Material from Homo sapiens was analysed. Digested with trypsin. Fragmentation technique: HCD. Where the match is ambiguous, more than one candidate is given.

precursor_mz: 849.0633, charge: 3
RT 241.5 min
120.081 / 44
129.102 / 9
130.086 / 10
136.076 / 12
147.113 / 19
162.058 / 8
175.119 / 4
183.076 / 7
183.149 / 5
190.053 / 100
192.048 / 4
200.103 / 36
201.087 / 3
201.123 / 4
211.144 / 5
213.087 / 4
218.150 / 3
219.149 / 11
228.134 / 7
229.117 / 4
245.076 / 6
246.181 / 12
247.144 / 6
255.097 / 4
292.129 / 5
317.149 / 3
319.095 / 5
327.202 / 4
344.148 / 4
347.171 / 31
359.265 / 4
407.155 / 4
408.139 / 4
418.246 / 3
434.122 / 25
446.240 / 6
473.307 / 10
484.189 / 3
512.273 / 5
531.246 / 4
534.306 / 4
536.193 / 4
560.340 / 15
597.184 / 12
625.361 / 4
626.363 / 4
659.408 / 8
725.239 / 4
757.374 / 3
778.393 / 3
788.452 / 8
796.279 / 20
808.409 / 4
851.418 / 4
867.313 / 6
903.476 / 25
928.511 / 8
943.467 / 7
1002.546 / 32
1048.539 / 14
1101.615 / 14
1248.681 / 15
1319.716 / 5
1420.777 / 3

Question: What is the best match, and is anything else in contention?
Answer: [Acetyl]-M[Oxidation]EDYQAAEETAFVVDEVSNIVK
Confidence: confident, 99%

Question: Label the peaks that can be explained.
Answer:
m/z 120.081: immonium F
m/z 129.102: y1-H2O
m/z 130.086: y1-NH3
m/z 136.076: immonium Y
m/z 147.113: y1
m/z 162.058: a1
m/z 183.076: AE-H2O internal
m/z 190.053: b1
m/z 200.103: QA internal
m/z 201.087: AE internal
m/z 201.123: EV-CO internal
m/z 219.149: FV-CO internal
m/z 228.134: NI internal
m/z 229.117: EV internal
m/z 245.076: ED internal
m/z 246.181: y2
m/z 247.144: FV internal
m/z 255.097: b2-CH4SO
m/z 292.129: YQ internal
m/z 319.095: b2
m/z 327.202: NIV internal
m/z 359.265: y3
m/z 407.155: DYQ internal
m/z 408.139: EDY internal
m/z 434.122: b3
m/z 473.307: y4
m/z 560.340: y5
m/z 597.184: b4
m/z 659.408: y6
m/z 725.239: b5
m/z 788.452: y7
m/z 796.279: b6
m/z 867.313: b7
m/z 903.476: y8
m/z 1002.546: y9
m/z 1101.615: y10
m/z 1248.681: y11
m/z 1319.716: y12
m/z 1420.777: y13

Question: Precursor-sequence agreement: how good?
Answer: The theoretical m/z is 849.0599, which gives an error of +4.0 ppm.

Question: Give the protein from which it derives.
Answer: Dynein light chain Tctex-type 1 (DYNLT1, P63172), residues 1 to 22.

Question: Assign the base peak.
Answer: The peak at m/z 190.053 is the ion b1, which here means the first residue (M), charge 1+.